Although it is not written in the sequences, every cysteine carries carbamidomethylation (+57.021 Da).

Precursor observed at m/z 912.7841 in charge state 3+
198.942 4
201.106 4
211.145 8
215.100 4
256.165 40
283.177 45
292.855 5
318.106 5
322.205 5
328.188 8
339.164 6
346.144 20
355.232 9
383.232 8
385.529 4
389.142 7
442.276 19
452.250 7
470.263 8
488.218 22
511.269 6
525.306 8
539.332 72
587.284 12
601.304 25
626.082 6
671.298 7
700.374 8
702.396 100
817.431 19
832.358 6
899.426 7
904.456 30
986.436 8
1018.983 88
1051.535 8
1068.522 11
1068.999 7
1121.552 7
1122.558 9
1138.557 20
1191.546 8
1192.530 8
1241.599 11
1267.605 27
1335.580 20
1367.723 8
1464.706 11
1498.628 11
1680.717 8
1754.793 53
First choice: AAIVDMVPGKPMCVESFSDYPPLGR [confident]
Mods: only the fixed ones; Molecular formula: C121H190N30O36S3; Error: +6.7 ppm; Intensity explained: 74%; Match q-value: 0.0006; Measured neutral mass: 2735.330 Da
Fragment matches: 702.40 -> y6, 1018.98 -> y18^2, 539.33 -> y5, 1754.79 -> y15, 283.18 -> internal PGK, 256.17 -> b3, 904.46 -> y8, 1267.61 -> y11, 601.30 -> b6, 1138.56 -> y10, 346.14 -> internal VDM, 442.28 -> y4, 817.43 -> y7, 1068.52 -> y19^2, 355.23 -> b4, 1191.55 -> y21^2, 700.37 -> b7, 211.15 -> internal PL, 1051.54 -> y9, 470.26 -> b5, 328.19 -> internal IVD, 452.25 -> b5-H2O, 511.27 -> internal PGKPM

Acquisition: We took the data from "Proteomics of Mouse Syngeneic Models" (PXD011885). Sample source (organism): Mus musculus. Digestion protease: trypsin. Fragmentation by HCD; spectra measured on Q Exactive.